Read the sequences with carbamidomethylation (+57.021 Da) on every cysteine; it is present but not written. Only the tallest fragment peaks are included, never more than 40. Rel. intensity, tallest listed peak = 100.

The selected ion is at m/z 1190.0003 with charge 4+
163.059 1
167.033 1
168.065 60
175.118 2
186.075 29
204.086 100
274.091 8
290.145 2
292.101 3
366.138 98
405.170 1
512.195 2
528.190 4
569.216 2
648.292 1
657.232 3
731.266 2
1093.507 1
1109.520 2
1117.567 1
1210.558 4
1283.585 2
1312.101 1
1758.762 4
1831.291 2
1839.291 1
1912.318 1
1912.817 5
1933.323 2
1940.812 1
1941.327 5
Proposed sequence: unknown

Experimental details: Digestion was done with trypsin. Ions fragmented via HCD.